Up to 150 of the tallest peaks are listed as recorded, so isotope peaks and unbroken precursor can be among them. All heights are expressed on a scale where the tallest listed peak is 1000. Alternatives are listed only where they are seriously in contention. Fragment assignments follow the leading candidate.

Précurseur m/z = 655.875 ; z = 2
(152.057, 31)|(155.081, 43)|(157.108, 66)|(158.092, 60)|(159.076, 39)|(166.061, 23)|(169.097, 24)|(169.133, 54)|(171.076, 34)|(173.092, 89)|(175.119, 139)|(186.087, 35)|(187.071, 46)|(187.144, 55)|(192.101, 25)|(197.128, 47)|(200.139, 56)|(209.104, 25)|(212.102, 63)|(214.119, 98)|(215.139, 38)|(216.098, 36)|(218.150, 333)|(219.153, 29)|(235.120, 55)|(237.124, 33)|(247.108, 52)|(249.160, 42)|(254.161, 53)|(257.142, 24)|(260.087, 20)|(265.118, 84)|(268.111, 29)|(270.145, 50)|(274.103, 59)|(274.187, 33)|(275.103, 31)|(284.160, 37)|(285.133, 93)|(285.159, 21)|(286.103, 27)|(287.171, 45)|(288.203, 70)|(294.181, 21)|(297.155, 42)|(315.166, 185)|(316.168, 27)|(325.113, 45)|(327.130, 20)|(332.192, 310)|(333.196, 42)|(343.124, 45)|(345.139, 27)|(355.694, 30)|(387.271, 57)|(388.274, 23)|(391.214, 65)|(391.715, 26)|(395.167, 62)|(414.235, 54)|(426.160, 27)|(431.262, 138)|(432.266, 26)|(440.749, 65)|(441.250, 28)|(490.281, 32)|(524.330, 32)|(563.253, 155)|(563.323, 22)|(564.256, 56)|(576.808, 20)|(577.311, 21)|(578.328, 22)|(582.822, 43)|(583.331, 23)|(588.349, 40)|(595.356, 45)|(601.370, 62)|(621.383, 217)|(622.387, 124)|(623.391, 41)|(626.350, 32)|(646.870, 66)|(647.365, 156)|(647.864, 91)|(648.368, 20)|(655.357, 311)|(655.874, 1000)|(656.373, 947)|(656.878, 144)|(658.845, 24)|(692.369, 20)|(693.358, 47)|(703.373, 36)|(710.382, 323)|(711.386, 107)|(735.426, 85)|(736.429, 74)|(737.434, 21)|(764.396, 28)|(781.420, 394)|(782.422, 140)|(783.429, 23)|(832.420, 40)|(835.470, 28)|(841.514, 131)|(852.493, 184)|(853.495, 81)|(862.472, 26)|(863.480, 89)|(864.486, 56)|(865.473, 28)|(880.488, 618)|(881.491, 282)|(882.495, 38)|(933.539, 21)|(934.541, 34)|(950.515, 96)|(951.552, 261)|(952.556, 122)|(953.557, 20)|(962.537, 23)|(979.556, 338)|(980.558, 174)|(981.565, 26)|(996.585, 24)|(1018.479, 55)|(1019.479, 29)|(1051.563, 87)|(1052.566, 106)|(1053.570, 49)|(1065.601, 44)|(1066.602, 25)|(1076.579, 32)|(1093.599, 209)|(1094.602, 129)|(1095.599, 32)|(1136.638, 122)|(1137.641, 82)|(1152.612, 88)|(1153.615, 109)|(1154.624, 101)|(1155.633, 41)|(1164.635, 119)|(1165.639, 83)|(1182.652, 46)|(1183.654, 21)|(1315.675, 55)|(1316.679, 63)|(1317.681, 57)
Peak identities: 218.150 y2, 332.192 y3, 431.262 y4, 601.370 y6, 254.161 b2, 595.356 b5, 710.382 b6, 355.694 b6 2+, 781.420 b7, 391.214 b7 2+, 880.488 b8, 440.749 b8 2+, 979.556 b9, 490.281 b9 2+, 1093.599 b10, 1164.635 b11, 582.822 b11 2+, 200.139 y2-H2O, 315.166 y3-NH3, 414.235 y4-NH3, 1136.638 y11-H2O, 578.328 b5-NH3, 692.369 b6-H2O, 693.358 b6-NH3, 764.396 b7-NH3, 862.472 b8-H2O, 962.537 b9-NH3, 1076.579 b10-NH3, 852.493 a8, 1065.601 a10, 646.870 p-H2O 2+, 647.365 p-NH3 2+, 655.874 p 2+, 158.092 NA-CO internal, 159.076 DA-CO internal, 169.133 PV-CO internal, 186.087 NA internal, 187.071 DA internal, 197.128 PV internal, 214.119 VN internal, 219.153 y2 M+1, 316.168 y3-NH3 M+1, 333.196 y3 M+1, 391.715 b7 2+ M+1, 432.266 y4 M+1, 441.250 b8 2+ M+1, 647.864 p-NH3 2+ M+1, 648.368 p-NH3 2+ M+2, 656.373 p 2+ M+1, 656.878 p 2+ M+2, 711.386 b6 M+1, 782.422 b7 M+1, 783.429 b7 M+2, 853.495 a8 M+1, 881.491 b8 M+1, 882.495 b8 M+2, 980.558 b9 M+1, 981.565 b9 M+2, 1066.602 a10 M+1, 1094.602 b10 M+1, 1095.599 b10 M+2, 1137.641 y11-H2O M+1, 1165.639 b11 M+1
Best match: RPVLEDAVVNAK (confidence 99%)
Modifications: none
Chemical formula: C57H99N17O18
Monoisotopic mass: 1309.7354 Da
Protein: Probable branched-chain-amino-acid aminotransferase (SPO0388, Q5LXH5)
Residues: 142-153
Neutral mass: 1309.735 Da
Probably mixed in: ATGDSTLYTTSQNPHVIR (3+, m/z 654.33): 173.092 b2, 175.119 y1, 288.203 y2, 345.139 b4, 387.271 y3, 524.330 y4, 621.383 y5, 735.426 y6, 863.480 y7, 950.515 y8, 1051.563 y9, 1152.612 y10, 1315.675 y11

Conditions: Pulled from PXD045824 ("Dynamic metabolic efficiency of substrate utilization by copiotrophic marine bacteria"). The study's record names Alteromonas macleodii and Ruegeria pomeroyi DSS-3. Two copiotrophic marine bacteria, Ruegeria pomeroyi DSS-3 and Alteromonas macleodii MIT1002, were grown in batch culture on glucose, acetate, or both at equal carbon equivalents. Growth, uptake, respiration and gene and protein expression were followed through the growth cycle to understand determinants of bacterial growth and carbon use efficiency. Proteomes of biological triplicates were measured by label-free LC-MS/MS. Sample details: strain: DSS-3; material: cells; medium: glucose + acetate. Digestion enzyme: trypsin. Spectrometer: Orbitrap Fusion.